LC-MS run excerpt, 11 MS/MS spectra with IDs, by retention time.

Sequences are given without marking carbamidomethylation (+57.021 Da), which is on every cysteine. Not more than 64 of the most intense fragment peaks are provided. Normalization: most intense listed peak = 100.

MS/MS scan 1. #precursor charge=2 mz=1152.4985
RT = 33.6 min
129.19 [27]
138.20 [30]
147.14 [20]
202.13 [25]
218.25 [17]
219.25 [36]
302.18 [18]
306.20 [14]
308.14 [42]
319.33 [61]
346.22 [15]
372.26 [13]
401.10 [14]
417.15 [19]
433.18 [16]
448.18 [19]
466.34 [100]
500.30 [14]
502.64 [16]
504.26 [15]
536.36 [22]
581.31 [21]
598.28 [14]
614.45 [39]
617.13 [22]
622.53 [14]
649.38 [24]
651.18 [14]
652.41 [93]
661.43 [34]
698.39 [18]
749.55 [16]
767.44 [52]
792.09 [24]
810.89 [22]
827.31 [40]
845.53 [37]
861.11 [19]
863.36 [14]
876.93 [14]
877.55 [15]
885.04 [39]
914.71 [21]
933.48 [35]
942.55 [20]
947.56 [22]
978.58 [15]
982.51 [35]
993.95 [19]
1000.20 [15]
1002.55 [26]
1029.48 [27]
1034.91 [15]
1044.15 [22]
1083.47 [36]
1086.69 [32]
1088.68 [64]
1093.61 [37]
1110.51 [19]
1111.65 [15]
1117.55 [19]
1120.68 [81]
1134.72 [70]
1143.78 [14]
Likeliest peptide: AM[Oxidation]SDDDAKQDKTSQDADFTAK - 99%
Matched peaks:
y(4)+ 466.34
y(6)+ 652.41
y(3)+ 319.33
y(7)+ 767.44
y(16)++ 885.04
b(10)+ 1093.61
b(2)+ 219.25
y(10)+ 1083.47
y(9)+ 982.51
y(1)-H2O+ 129.19
y(14)++ 792.09
b(5)+ 536.36
y(5)+ 581.31
y(1)+ 147.14
y(17)++ 942.55
y(2)+ 218.25
b(9)+ 978.58
y(18)++ 1000.20
b(3)+ 306.20
b(6)+ 651.18
precursor-H2O++ 1143.78

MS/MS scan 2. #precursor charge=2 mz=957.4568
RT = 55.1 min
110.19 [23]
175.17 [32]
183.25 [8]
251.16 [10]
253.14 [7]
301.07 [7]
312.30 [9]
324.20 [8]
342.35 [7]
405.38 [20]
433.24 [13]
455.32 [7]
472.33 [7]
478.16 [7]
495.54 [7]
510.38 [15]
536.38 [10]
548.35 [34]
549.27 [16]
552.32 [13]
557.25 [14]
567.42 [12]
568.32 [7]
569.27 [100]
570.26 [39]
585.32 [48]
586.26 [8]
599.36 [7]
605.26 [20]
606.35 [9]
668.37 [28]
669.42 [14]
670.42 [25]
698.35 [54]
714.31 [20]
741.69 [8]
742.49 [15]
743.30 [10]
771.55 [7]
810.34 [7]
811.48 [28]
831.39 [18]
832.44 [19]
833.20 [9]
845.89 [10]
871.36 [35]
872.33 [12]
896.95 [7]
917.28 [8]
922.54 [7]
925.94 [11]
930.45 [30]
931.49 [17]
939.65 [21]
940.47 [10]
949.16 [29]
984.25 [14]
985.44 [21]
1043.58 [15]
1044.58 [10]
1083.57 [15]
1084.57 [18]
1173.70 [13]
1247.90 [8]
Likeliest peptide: [Gln->pyro-Glu]-QLAHDGHEIVYVPCHR - 99%
Matched peaks:
y(4)+ 569.27
y(4)+ iso1 570.26
b(8)+ 871.36
b(5)+ 548.35
y(1)+ 175.17
y(7)+ 930.45
y(5)+ 668.37
immonium H 110.19
b(6)+ 605.26
a(7)+ 714.31
y(6)+ 831.39
y(7)+ iso1 931.49
b(5)+ iso1 549.27
y(8)+ 1043.58
b(10)+ 1083.57
y(5)+ iso1 669.42
b(4)+ 433.24
y(4)-NH3+ 552.32
b(8)+ iso1 872.33
y(14)++ 845.89
y(8)+ iso1 1044.58
y(2)+ 312.30
b(6)+ iso1 606.35
y(3)+ 472.33
y(3)-NH3+ 455.32

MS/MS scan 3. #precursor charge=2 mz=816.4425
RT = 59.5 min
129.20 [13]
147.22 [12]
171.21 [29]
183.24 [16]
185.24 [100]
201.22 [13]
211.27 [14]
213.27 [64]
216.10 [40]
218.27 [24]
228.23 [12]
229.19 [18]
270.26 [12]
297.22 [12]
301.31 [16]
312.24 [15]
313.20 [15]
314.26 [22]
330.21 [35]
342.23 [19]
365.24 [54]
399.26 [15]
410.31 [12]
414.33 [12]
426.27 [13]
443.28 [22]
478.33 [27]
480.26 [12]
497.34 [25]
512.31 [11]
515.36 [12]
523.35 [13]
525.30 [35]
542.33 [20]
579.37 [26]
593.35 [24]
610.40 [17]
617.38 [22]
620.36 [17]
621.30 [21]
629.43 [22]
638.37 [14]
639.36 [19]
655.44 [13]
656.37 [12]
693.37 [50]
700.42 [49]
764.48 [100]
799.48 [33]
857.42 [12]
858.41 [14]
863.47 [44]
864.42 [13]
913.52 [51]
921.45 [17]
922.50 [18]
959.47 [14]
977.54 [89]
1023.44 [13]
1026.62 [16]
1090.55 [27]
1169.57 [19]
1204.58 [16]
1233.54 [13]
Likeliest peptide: IVTNNLNVANTLM[Oxidation]AK - 99%
Matched peaks:
y(7)+ 764.48
a(2)+ 185.24
y(9)+ 977.54
b(2)+ 213.27
y(3)+ 365.24
y(6)+ 693.37
y(8)+ 863.47
b(5)-NH3+ 525.30
y(10)+ 1090.55
y(4)+ 478.33
y(5)+ 579.37
y(2)+ 218.27
b(3)+ 314.26
b(5)+ 542.33
b(9)-NH3+ 922.50
y(11)+ 1204.58
b(6)-NH3+ 638.37
y(1)-H2O+ 129.20
b(6)+ 655.44
y(2)-NH3+ 201.22
y(8)+ iso1 864.42
b(4)-H2O+ 410.31
y(1)+ 147.22

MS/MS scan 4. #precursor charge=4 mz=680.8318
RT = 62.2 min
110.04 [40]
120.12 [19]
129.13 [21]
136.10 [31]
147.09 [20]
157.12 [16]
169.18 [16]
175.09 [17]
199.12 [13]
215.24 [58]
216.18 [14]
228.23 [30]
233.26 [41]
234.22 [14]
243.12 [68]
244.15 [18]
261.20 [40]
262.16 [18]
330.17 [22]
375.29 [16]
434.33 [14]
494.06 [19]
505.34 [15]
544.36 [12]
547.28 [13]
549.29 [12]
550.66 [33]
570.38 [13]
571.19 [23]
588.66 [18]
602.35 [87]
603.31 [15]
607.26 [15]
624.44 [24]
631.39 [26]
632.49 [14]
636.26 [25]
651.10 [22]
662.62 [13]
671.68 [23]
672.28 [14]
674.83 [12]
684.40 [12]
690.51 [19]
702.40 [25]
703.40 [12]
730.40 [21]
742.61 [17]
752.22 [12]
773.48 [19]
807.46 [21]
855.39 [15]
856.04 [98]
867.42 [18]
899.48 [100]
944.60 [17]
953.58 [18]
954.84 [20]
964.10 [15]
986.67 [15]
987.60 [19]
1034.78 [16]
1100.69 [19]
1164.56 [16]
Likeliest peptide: GGLM[Oxidation]NYYGTTYHVAPVIHQPGICR - 99%
Matched peaks:
y(5)+ 602.35
immonium H 110.04
immonium Y 136.10
b(3)+ 228.23
y(17)+++ 636.26
y(11)++ or a(6)+ 624.44
y(6)+ 730.40
y(18)+++ 690.51
y(17)++ 953.58
y(7)+ 867.42
y(1)+ 175.09
y(13)++ 742.61
y(1)-H2O+ 157.12
b(4)+ 375.29
b(8)-NH3+ 855.39
y(4)+ 505.34
y(5)+ iso1 603.31
y(7)++ 434.33

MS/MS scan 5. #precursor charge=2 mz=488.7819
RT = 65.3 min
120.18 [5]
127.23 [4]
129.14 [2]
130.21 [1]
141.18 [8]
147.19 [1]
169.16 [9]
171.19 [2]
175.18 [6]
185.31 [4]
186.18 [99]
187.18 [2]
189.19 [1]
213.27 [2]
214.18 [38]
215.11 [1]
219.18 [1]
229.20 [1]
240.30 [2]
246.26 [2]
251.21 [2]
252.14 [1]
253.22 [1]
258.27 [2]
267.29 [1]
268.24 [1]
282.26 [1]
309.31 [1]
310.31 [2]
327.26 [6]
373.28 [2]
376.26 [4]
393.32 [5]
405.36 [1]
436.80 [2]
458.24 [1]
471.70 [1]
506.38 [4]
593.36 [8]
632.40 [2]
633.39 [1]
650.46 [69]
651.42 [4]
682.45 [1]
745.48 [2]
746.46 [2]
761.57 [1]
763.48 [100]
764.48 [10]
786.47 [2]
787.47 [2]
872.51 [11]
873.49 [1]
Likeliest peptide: NVIGSIFAR - 99%
Matched peaks:
y(7)+ 763.48
a(2)+ 186.18
y(6)+ 650.46
b(2)+ 214.18
y(7)+ iso1 764.48
y(5)+ 593.36
b(3)+ 327.26
y(1)+ 175.18
immonium F 120.18
y(3)+ 393.32
y(6)+ iso1 651.42
y(3)-NH3+ 376.26
y(4)+ 506.38
y(7)-H2O+ 745.48
y(6)-H2O+ 632.40

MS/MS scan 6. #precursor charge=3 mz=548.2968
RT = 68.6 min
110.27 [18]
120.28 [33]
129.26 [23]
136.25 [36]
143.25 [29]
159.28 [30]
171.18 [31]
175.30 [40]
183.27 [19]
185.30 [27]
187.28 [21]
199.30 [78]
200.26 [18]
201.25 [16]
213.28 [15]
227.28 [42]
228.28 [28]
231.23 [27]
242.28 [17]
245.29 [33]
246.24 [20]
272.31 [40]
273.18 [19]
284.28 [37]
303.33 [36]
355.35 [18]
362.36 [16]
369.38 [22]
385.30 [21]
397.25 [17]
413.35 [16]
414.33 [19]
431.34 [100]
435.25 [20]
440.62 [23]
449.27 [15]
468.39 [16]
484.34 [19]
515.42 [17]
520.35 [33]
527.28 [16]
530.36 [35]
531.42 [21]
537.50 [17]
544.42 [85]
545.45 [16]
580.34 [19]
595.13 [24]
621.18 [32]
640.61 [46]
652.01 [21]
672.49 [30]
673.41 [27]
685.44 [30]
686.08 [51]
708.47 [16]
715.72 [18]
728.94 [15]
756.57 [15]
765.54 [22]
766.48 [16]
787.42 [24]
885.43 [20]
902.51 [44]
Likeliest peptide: LLGIASSVDNEIQQR - 99%
Matched peaks:
y(3)+ 431.34
y(4)+ 544.42
a(2)+ 199.30
y(7)+ 902.51
b(2)+ 227.28
y(1)+ 175.30
b(3)+ 284.28
y(2)+ 303.33
y(5)+ 673.41
y(6)+ 787.42
a(4)+ 369.38
y(14)++ 765.54
y(3)-NH3+ 414.33
y(4)+ iso1 545.45
b(5)+ 468.39
b(8)-H2O++ 362.36
y(3)-H2O+ 413.35

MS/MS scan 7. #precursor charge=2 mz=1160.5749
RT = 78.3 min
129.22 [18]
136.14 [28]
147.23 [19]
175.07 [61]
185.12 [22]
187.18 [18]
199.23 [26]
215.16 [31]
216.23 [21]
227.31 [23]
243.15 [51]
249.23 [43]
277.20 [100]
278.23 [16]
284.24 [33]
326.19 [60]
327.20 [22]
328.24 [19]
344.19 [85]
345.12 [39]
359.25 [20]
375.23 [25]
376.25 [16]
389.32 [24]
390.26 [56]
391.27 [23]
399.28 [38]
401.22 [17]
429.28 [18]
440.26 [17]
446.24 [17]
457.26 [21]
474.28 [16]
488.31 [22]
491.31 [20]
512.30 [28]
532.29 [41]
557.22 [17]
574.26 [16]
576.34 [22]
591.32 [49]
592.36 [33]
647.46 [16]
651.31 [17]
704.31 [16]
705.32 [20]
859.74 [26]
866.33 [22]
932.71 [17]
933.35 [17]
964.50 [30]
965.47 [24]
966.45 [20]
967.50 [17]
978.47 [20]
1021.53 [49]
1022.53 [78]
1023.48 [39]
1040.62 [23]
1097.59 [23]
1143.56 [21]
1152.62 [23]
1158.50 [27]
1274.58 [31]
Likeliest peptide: IETLFTNDLDHGPYISETVR - 99%
Matched peaks:
b(3)+ 344.19
y(1)+ 175.07
b(3)-H2O+ 326.19
b(2)+ 243.15
y(5)+ 591.32
y(9)+ 1021.53
a(2)+ 215.16
y(8)+ 964.50
immonium Y 136.14
y(10)+ 1158.50
y(3)+ 375.23
a(5)+ 576.34
b(4)+ 457.26
b(6)+ 705.32
a(4)+ 429.28
y(16)++ 932.71
y(5)-NH3+ 574.26
y(6)+ 704.31

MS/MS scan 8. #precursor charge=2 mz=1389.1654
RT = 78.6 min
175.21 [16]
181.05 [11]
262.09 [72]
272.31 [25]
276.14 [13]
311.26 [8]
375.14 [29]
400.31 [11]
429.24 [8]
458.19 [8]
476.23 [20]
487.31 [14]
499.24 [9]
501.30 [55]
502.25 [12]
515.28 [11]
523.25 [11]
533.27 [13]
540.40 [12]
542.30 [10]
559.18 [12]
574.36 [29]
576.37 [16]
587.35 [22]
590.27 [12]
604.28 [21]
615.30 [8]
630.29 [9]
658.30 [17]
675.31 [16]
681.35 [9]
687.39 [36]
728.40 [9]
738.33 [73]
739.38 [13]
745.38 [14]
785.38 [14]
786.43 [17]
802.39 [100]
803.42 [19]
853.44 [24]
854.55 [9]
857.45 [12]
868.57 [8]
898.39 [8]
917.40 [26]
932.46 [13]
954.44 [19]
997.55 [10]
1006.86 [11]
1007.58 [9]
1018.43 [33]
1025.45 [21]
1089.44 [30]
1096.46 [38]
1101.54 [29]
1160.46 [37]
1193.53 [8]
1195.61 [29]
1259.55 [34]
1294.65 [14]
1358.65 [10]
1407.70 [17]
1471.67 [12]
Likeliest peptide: VLGENGQEAVGSM[Oxidation]GDDTPFAVLSSQPR - 90%
Matched peaks:
y(6)+ 687.39
y(10)+ 1101.54
y(5)+ 574.36
y(2)+ 272.31
y(7)+ 786.43
y(1)+ 175.21
y(4)+ 487.31
y(14)++ 745.38
y(8)+ 857.45
y(14)-H2O+ 1471.67
y(3)+ 400.31
a(6)+ 542.30
b(10)+ 997.55
b(7)-NH3+ 681.35
b(9)+ 898.39

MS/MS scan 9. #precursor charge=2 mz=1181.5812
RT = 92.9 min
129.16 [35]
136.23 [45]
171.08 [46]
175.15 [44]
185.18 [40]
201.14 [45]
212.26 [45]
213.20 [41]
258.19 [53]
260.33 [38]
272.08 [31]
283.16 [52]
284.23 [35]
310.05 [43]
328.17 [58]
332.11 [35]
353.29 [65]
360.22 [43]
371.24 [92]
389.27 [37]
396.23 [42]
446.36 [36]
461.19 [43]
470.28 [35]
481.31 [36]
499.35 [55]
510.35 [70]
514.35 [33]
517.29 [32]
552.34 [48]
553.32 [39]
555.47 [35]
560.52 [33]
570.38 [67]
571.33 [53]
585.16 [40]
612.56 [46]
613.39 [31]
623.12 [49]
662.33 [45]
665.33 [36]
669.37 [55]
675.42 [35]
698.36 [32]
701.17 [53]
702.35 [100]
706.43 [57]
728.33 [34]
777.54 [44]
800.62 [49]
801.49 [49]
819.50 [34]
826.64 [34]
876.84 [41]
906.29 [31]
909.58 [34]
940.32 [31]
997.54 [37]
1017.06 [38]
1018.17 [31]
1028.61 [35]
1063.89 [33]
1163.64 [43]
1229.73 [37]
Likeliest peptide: AVSLINAMEPEMEKLSDDELK - 98%
Matched peaks:
b(4)+ 371.24
b(4)-H2O+ 353.29
y(6)+ 706.43
b(7)+ 669.37
b(3)+ 258.19
b(8)+ 800.62
b(2)+ 171.08
y(2)+ 260.33
y(3)+ 389.27
y(1)-H2O+ 129.16
y(7)+ 819.50

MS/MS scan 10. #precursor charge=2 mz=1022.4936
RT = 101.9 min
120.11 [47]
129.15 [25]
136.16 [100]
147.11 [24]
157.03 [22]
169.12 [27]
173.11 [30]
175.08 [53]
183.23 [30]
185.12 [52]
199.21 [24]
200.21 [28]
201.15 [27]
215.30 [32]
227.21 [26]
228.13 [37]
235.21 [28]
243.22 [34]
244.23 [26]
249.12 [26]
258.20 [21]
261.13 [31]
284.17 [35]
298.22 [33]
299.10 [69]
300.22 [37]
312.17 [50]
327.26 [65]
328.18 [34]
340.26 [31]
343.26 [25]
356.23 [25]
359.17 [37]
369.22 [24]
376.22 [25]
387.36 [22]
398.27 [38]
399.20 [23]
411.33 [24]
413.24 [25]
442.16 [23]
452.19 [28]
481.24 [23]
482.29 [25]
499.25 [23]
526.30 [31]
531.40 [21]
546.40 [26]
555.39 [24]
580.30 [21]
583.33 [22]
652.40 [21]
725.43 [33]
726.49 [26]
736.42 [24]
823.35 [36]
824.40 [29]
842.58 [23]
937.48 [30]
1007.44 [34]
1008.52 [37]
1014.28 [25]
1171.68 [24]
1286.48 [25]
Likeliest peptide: YYATFLDYAINYSGLNR - 90%
Matched peaks:
a(2)+ 299.10
b(2)+ 327.26
y(1)+ 175.08
immonium F 120.11
b(3)+ 398.27
y(7)+ 823.35
y(9)+ 1007.44
y(5)+ 546.40
b(4)+ 499.25
b(4)-H2O+ 481.24
y(4)-NH3+ 442.16
y(1)-H2O+ 157.03

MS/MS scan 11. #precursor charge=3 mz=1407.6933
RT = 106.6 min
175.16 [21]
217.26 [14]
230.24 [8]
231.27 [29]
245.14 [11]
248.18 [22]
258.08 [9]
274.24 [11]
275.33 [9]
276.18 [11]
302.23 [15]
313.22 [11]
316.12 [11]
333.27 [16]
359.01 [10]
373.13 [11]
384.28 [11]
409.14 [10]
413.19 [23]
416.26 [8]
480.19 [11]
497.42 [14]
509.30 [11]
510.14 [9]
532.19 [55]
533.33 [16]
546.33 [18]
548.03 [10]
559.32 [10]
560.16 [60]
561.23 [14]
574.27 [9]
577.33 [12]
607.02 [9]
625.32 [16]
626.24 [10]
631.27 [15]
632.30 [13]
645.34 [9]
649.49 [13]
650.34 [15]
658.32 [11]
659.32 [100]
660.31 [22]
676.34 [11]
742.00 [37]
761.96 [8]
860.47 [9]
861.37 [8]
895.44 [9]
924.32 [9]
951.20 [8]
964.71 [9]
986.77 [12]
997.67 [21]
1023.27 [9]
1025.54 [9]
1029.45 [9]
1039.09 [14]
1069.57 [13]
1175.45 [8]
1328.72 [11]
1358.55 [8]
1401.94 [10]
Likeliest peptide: QFGPFVSDYAILYGYSQQVNQAM[Oxidation]DSGLRPVVDSVNAIR - 90%
Matched peaks:
y(6)+ 659.32
b(5)-NH3+ 560.16
y(14)++ 742.00
b(4)-NH3+ 413.19
y(6)+ iso1 660.31
a(2)+ 248.18
y(1)+ 175.16
b(3)+ 333.27
b(5)-NH3+ iso1 561.23
y(10)+ 1069.57
b(5)+ 577.33
b(6)+ 676.34
b(6)-H2O+ 658.32
b(2)+ 276.18
b(3)-NH3+ 316.12
precursor-H2O+++ 1401.94
b(5)-H2O+ 559.32
b(2)-H2O+ 258.08
y(19)++ 1029.45
b(8)-H2O+ 860.47

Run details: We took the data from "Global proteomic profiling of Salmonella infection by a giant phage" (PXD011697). Taxonomy: Salmonella phage SPN3US. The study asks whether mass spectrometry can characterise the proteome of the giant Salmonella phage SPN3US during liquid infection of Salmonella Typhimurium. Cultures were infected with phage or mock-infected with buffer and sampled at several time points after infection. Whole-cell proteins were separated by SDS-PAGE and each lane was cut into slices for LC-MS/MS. Cells pelleted, boiled in SDS buffer, separated on 12% SDS-PAGE, each lane cut into six slices, reduced (TCEP), alkylated (iodoacetamide), trypsin digested in gel; HPLC-ESI-MS/MS on Orbitrap Fusion Lumos. The protease used was trypsin. Recorded on Orbitrap Fusion Lumos. Fragment masses are of low resolution, good to about 0.5 m/z.